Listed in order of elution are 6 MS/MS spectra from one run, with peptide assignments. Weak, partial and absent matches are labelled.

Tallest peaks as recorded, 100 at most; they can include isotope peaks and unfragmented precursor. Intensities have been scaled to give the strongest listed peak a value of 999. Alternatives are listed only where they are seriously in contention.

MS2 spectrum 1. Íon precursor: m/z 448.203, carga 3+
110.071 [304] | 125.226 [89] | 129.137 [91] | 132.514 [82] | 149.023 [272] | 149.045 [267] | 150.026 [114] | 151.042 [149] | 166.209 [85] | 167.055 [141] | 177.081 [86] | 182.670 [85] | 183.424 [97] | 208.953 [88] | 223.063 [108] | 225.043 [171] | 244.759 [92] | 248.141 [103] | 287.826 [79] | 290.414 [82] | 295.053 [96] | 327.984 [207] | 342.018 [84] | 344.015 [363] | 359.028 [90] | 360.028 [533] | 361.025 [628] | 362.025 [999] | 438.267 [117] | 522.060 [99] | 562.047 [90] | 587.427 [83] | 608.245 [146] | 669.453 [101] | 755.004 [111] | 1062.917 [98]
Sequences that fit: {"(+229.16)-AHHC(+57.02)SAC(+57.02)DR": "long shot"}
Explained peaks:
y5	608.245
b2	438.267
imm(H)	110.071
reporter	129.137

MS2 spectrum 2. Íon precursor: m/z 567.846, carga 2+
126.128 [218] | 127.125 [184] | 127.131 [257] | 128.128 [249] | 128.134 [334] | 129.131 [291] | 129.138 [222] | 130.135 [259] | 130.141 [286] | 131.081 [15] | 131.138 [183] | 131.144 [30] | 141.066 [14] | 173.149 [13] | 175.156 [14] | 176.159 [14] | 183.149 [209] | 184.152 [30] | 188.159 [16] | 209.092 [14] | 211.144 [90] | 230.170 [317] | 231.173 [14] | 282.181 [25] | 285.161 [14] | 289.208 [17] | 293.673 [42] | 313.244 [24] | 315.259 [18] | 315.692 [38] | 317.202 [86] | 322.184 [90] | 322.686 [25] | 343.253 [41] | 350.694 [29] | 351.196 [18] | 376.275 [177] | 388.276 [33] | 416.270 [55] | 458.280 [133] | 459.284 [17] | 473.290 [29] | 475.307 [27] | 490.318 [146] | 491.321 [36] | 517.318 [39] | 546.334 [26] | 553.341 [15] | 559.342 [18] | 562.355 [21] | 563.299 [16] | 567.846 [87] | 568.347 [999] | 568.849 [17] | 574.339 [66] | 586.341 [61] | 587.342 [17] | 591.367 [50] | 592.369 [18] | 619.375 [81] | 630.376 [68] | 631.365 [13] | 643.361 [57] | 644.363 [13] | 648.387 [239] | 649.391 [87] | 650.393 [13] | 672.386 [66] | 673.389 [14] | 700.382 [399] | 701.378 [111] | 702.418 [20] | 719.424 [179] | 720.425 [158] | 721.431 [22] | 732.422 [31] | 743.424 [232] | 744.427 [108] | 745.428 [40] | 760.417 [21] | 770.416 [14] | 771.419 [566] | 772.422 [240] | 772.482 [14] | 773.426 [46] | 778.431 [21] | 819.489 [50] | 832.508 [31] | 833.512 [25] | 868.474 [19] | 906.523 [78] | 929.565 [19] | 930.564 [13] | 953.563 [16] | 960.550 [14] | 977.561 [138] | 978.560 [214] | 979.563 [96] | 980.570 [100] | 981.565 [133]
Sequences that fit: {"(+229.16)-LFQTIQR": "toss-up"}
Explained peaks:
y4	517.318
b1	343.253
b2	490.318
b4	719.424
b5	832.508
b6	960.550
a1	315.259
p²⁺	567.846
tag ion	230.170
reporter	126.128
reporter	127.125
reporter	127.131
reporter	128.128
reporter	128.134
reporter	129.131
reporter	129.138
reporter	130.135
reporter	130.141
reporter	131.138
reporter	131.144
tag ion 13C	231.173
b2 13C	491.321
b4 13C	720.425
b4 13C2	721.431
b5 13C	833.512
Probable second peptide in the scan: (+229.16)-LDQGGAPLAGTNK(+229.16) [z=3] - y1 376.275, b2 458.280, b3 586.341, y3 591.367, b4 643.361, y4 648.387, b5 700.382, b6 771.419, b7 868.474

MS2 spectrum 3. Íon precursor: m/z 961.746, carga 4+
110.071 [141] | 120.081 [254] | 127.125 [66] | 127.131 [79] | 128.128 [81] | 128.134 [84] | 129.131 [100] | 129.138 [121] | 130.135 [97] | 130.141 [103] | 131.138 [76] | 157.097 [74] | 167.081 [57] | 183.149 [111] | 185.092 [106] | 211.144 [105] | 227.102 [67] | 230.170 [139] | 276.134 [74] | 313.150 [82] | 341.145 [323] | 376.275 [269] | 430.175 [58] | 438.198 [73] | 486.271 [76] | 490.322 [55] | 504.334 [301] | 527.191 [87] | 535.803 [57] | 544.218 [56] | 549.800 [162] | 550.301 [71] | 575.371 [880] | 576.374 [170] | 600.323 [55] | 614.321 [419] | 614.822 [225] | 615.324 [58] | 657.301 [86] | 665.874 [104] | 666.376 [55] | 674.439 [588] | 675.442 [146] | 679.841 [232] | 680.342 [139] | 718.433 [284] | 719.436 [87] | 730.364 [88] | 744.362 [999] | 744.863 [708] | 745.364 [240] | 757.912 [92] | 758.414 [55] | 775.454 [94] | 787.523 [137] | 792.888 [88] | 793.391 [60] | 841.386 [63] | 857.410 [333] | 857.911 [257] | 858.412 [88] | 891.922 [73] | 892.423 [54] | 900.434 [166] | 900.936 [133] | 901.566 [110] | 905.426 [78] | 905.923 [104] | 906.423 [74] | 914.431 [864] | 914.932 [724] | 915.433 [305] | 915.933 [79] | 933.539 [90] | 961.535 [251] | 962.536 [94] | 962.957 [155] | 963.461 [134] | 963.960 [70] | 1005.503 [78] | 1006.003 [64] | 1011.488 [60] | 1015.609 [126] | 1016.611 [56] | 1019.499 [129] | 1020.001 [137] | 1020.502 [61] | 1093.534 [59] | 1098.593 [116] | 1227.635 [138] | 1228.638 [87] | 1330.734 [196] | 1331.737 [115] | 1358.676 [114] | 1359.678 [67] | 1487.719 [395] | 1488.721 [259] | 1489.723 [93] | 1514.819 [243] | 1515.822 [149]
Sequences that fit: unknown

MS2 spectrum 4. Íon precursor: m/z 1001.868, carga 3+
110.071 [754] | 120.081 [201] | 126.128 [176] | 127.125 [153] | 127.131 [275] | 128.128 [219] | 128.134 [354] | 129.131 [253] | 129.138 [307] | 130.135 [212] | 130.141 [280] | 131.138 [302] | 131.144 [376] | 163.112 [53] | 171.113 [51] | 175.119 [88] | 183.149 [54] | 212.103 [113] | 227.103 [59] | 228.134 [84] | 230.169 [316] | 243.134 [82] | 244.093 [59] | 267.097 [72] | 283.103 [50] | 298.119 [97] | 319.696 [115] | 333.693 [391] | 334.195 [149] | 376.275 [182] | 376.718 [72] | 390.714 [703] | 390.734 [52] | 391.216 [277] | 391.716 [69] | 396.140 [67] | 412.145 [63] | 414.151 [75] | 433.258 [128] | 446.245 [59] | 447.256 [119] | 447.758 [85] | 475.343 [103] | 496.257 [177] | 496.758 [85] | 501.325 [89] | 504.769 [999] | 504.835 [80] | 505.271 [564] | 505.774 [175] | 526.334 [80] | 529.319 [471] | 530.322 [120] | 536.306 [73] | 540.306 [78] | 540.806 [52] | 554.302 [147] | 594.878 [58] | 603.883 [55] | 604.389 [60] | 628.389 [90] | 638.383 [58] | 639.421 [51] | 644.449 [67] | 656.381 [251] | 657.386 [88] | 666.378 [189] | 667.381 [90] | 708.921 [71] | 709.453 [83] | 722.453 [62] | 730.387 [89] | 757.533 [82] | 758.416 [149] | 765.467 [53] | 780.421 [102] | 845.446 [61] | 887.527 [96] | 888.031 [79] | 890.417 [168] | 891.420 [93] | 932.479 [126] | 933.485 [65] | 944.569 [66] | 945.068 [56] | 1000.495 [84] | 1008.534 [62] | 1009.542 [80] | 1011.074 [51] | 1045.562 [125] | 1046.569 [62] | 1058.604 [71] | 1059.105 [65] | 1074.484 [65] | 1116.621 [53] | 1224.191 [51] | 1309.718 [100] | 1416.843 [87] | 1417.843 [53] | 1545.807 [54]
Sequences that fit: no confident match

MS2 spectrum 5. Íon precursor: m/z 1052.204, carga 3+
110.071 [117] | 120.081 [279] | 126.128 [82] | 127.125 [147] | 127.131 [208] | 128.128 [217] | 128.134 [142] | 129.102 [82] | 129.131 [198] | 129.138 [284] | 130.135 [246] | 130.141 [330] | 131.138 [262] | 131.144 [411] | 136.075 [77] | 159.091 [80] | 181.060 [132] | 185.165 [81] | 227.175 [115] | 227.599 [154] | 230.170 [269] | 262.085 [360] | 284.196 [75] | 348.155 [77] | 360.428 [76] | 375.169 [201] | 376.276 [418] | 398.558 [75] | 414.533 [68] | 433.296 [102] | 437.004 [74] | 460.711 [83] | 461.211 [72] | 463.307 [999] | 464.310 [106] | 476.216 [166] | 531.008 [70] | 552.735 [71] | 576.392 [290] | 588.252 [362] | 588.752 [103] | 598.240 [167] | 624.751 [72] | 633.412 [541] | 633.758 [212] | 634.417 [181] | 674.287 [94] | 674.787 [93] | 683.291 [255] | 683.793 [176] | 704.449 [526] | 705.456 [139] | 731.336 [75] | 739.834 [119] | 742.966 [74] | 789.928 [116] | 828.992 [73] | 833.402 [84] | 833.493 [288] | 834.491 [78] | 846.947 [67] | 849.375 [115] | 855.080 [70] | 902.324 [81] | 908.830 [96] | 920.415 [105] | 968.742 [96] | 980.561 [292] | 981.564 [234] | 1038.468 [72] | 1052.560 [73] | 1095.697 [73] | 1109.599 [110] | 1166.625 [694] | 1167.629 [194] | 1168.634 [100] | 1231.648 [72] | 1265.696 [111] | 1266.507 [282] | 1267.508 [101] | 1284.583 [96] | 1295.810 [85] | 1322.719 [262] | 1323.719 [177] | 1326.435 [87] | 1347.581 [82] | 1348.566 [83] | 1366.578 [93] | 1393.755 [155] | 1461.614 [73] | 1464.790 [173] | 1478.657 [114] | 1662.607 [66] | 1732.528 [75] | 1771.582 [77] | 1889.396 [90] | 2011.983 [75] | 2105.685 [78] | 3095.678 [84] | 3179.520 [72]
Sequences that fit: not identified

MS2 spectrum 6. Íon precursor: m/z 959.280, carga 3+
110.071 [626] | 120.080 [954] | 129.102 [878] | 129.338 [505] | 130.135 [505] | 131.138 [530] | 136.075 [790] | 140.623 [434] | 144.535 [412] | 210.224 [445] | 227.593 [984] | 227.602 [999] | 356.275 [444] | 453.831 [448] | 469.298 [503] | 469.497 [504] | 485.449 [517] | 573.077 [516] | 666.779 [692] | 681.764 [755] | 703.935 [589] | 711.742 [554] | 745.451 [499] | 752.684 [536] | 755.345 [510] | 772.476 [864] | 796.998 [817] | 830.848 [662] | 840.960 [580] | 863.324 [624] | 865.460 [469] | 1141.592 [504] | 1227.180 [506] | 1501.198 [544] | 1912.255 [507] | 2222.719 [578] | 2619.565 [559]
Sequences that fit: not identified

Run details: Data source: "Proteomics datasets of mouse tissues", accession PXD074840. organism=Mus musculus. Digested with trypsin. The measurements used Orbitrap Exploris 240 as the mass spectrometer and HCD for fragmentation.